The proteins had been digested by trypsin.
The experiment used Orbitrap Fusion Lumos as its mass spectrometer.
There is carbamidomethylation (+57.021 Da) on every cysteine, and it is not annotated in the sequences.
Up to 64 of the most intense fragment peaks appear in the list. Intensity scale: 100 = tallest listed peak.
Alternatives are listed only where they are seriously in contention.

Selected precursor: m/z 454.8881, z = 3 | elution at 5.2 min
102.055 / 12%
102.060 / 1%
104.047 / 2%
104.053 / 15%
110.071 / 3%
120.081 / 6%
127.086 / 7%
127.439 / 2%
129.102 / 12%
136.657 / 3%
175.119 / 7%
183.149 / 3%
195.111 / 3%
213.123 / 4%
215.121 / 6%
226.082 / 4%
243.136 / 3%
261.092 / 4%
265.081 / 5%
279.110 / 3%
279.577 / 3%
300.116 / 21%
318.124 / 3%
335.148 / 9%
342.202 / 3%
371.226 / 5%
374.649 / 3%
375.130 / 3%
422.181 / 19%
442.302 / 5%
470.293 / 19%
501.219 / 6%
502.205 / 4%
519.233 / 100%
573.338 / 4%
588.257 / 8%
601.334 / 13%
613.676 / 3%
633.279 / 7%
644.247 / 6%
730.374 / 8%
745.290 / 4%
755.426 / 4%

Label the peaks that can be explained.
175.119 y1 +R
335.148 y2 +C
422.181 y3 +S
519.233 y4 +P
633.279 y5 +N
371.226 b3 +KIE
470.293 b4 +V
601.334 b5 +M
730.374 b6 +E
318.124 y2-NH3
501.219 y4-H2O
502.205 y4-NH3
745.290 y6-NH3
442.302 a4
573.338 a5
261.092 internal ME
342.202 internal IEV
375.130 internal MEN
102.055 imm(E)
104.053 imm(M)

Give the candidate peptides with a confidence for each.
KIEVMENPSCR (confidence 99%)

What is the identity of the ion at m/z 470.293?
m/z 470.293: b4, the first 4 residues (KIEV), charge 1+.

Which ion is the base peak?
The peak at m/z 519.233 is y4: the last 4 residues (PSCR), charge 1+.

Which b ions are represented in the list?
b3, b4, b5 and b6.

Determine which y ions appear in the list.
y1, y2, y3, y4 and y5.